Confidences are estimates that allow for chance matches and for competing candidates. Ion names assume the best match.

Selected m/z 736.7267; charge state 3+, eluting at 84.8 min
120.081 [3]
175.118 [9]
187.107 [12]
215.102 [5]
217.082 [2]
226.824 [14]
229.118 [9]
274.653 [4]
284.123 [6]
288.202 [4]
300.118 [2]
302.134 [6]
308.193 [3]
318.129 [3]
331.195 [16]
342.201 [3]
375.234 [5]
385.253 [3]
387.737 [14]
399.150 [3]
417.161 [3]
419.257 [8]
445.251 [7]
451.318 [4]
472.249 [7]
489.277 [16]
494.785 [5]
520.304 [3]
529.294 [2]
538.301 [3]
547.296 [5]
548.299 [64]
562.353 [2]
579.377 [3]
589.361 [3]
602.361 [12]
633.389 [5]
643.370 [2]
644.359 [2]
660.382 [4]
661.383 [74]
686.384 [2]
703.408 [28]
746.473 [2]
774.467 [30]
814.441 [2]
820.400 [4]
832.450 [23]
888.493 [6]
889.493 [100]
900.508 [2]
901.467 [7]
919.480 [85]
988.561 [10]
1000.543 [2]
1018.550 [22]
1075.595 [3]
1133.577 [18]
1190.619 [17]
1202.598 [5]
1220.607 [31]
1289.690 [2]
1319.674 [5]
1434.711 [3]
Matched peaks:
y1	175.118
y2	288.202
y3	375.234
y4	489.277
y5	602.361
y6	703.408
y7	832.450
y8	919.480
y9	1018.550
y10	1133.577
y11	1220.607
y12	1319.674
y13	1434.711
b1	419.257
b2	548.299
b3	661.383
b4	774.467
b5	889.493
b6	988.561
b7	1075.595
b8	1190.619
b9	1289.690
y4-17	472.249
y6-17	686.384
y7-18	814.441
y8-18	901.467
y9-18	1000.543
y11-18	1202.598
b3-18	643.370
b3-17	644.359
a2	520.304
a3	633.389
a4	746.473
internal-VS	187.107
internal-DV	215.102
internal-SE	217.082
internal-LD	229.118
internal-DVS-18	284.123
internal-SET-18	300.118
internal-DVS	302.134
internal-SET	318.129
internal-LLD	342.201
internal-DVSD	417.161
Candidates, best first:
- (+304.21)-NELLDVSDVSETINSIR, high, 99%
Calculated monoisotopic mass: 2207.1606 Da | Error: -1.1 ppm | Intensity explained: 86% | Cleavages seen: 16 of 16 | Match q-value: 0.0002 | Measured neutral mass: 2207.158 Da | Residues the ladder does not order: none

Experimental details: Cleavage enzyme: trypsin. Instrument = Orbitrap Fusion Lumos.